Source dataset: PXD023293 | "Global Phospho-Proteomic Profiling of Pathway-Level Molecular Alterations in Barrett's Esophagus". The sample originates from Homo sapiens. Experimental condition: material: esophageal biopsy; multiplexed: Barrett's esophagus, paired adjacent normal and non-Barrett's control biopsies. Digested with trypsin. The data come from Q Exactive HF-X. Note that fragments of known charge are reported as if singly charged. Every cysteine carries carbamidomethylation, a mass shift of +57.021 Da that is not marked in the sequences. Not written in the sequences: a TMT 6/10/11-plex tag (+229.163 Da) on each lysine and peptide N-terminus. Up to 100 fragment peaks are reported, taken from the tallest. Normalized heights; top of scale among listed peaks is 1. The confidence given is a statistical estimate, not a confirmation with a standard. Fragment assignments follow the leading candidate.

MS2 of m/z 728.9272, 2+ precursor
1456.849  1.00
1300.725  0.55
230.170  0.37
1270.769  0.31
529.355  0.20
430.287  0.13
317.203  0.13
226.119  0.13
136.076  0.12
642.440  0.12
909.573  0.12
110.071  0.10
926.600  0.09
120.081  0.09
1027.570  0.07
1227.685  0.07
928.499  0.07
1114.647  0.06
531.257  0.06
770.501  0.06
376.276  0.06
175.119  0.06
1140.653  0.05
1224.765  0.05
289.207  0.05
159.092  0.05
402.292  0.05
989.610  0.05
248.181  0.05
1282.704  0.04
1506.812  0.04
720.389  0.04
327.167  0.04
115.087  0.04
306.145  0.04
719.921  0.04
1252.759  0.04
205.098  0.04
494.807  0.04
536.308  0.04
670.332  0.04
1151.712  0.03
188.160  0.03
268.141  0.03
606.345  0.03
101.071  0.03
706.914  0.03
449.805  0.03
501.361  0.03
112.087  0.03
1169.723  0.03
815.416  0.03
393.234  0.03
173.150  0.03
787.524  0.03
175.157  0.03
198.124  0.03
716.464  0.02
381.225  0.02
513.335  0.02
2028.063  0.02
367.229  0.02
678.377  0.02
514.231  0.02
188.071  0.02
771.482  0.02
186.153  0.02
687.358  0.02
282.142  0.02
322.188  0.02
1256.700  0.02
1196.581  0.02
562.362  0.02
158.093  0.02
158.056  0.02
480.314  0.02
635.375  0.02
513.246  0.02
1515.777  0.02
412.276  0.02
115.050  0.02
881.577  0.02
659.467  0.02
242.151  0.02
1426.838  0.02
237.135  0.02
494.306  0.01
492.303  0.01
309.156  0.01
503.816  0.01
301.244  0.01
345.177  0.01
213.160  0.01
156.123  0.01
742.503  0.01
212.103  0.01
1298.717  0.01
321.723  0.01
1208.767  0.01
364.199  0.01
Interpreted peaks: 205.098 y1, 306.145 y2, 531.257 y4, 687.358 y5, 815.416 y6, 928.499 y7, 1027.570 y8, 1140.653 y9, 317.203 b1, 430.287 b2, 529.355 b3, 642.440 b4, 770.501 b5, 926.600 b6, 1151.712 b8, 1252.759 b9, 513.246 y4-H2O, 514.231 y4-NH3, 670.332 y5-NH3, 412.276 b2-H2O, 909.573 b6-NH3, 503.816 b7-NH3++, 289.207 a1, 402.292 a2, 501.361 a3, 742.503 a5, 1224.765 a9, 719.921 parent-H2O++, 1456.849 parent, 309.156 int PQT-H2O, 327.167 int PQT, 101.071 imm(Q), 112.087 imm(R-NH3), 159.092 imm(W), 230.170 intact tag
Best match: SLVLQRPQTW
Assignment confidence: 0.99
PTMs: only the fixed ones; Molecular formula: C64[13C]4H110N17[15N]O17; Theoretical neutral mass: 1455.8401 Da; Mass error: -0.2 ppm; Explained intensity: 53%; Bond coverage: 8 of 9; Protein match: Ubiquitin-like modifier-activating enzyme 1 (UBA1, P22314); Neutral mass: 1455.840 Da; Residues the ladder does not order: P7-Q8